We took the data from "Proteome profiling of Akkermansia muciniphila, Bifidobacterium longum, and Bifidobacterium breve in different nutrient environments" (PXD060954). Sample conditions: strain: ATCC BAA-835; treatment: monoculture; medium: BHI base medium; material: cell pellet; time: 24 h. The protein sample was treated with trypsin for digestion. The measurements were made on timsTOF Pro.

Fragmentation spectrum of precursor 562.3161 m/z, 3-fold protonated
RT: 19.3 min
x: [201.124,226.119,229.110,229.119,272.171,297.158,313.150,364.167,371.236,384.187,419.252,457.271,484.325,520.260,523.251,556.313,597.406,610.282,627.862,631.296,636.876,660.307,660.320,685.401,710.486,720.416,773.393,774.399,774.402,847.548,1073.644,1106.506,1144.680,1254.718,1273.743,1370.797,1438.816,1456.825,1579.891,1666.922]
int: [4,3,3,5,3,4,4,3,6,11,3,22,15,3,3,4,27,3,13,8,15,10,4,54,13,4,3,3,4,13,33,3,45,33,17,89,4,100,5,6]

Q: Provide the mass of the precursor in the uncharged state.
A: In daltons, 1683.926, from (m/z − 1.00728) × 3.

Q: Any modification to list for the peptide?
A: No modifications to list.

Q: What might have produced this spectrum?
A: DISPQAPEHLLLVPR
How sure: firm
Competing matches: none

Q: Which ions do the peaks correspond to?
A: a2 at 201.124, int(PQ) at 226.119, b2 at 229.119, y2 at 272.171, int(SPQ) at 313.150, y3 at 371.236, int(SPQA) at 384.187, y12³⁺ at 457.271, y4 at 484.325, b5-H2O at 523.251, parent-H2O³⁺ at 556.313, y5 at 597.406, y11-H2O²⁺ at 627.862, y11²⁺ at 636.876, int(PQAPEH) at 660.307, y12²⁺ at 685.401, y6 at 710.486, y7 at 847.548, y9 at 1073.644, y10 at 1144.680, y11-H2O at 1254.718, y13-H2O at 1438.816, y13 at 1456.825